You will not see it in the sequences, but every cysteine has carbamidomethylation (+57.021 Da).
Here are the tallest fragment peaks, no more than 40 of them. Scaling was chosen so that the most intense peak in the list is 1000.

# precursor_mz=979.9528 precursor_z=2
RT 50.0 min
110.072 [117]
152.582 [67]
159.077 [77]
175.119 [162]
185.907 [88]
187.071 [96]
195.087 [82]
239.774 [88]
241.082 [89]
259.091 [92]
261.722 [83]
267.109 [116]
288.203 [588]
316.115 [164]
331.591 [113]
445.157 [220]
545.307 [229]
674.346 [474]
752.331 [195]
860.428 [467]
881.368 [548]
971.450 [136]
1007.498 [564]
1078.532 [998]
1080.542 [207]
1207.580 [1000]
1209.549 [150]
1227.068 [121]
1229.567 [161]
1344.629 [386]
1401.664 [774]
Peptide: N(deam)AEELGHEAFWEQELR (prob. 99%)
Mods: deamidation on N1
Intensity explained: 88%
Cleavages seen: 13 of 15
Measured neutral mass: 1957.891 Da
Stretches of unproven order: N1-A2, Q13-E14
Marked peaks: 175.119 y1+; 288.203 y2+; 545.307 y4+; 674.346 y5+; 860.428 y6+; 1007.498 y7+; 1078.532 y8+; 1207.580 y9+; 1344.629 y10+; 1401.664 y11+; 187.071 b2+; 316.115 b3+; 445.157 b4+; 752.331 b7+; 881.368 b8+; 159.077 a2+; 971.450 parent-NH3++; 195.087 GH internal; 241.082 EE-H2O internal; 259.091 EE internal; 267.109 HE internal; 110.072 immonium H

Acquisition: The sample was obtained from Homo sapiens. The enzyme used for digestion was trypsin. Ions fragmented via HCD.